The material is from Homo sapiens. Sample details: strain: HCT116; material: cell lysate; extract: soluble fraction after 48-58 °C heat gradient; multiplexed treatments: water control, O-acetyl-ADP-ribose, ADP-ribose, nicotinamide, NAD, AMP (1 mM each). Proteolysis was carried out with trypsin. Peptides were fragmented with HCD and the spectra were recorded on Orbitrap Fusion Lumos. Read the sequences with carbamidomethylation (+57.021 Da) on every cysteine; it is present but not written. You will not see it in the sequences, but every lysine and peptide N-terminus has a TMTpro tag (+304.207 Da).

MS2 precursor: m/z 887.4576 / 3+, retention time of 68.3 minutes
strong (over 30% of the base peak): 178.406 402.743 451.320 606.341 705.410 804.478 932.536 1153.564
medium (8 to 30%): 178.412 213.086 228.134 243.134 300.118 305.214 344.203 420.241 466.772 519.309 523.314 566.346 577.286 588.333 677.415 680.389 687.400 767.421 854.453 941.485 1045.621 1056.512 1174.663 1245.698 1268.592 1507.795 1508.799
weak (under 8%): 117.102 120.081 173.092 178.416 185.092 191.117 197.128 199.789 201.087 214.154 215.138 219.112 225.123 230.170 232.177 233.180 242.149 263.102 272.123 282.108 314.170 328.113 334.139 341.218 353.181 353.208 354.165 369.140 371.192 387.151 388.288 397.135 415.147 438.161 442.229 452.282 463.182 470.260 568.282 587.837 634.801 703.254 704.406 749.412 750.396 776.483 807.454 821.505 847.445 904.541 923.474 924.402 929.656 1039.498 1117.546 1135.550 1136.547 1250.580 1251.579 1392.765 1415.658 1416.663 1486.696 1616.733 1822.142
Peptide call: DVSVVQIEAFDPDSSSNDK, probability 0.99
Molecular formula: C102[13C]14H184N24[15N]4O42 | Precursor error: +1.3 ppm | Protein match: Protocadherin Fat 1 (FAT1, Q14517) | Protein positions: 1155-1173 | Protein's organism: Homo sapiens | Residues the ladder does not order: none
Ions assigned: {"y1+": 451.32, "y2+": 566.35, "y3+": 680.39, "y4+": 767.42, "y5+": 854.45, "y6+": 941.49, "y7+": 1056.51, "y8+": 1153.56, "y8++": 577.29, "y9+": 1268.59, "y9++": 634.80, "y10+": 1415.66, "y11+": 1486.70, "b1+": 420.24, "b2+": 519.31, "b3+": 606.34, "b4+": 705.41, "b5+": 804.48, "b6+": 932.54, "b7+": 1045.62, "b8+": 1174.66, "b9+": 1245.70, "b10+": 1392.77, "b11+": 1507.80, "y4-H2O+": 749.41, "y4-NH3+": 750.40, "y6-H2O+": 923.47, "y8-H2O+": 1135.55, "y8-NH3+": 1136.55, "y8-H2O++": 568.28, "y9-H2O+": 1250.58, "b3-H2O+": 588.33, "b4-H2O+": 687.40, "a4+": 677.42, "a5+": 776.48, "a6+": 904.54, "int. EA-CO": 173.09, "int. DP-CO": 185.09, "int. AF-CO": 191.12, "int. EA": 201.09, "int. DP": 213.09, "int. QI-CO": 214.15, "int. IE-CO": 215.14, "int. AF": 219.11, "int. IE-H2O": 225.12, "int. VQ": 228.13, "int. QI": 242.15, "int. IE": 243.13, "int. FD": 263.10, "int. PDS-H2O": 282.11, "int. PDS": 300.12, "int. IEA": 314.17, "int. DPD": 328.11, "int. AFD": 334.14, "int. VQI": 341.22, "int. QIE-H2O": 353.18, "int. QIE": 371.19, "int. PDSS": 387.15, "int. DPDS": 415.15, "int. QIEA": 442.23, "int. EAFD": 463.18, "int. VQIE": 470.26, "imm F": 120.08, "tag ion": 305.21, "y9-H2O+ 13C": 1251.58, "y10+ 13C": 1416.66, "b11+ 13C": 1508.80}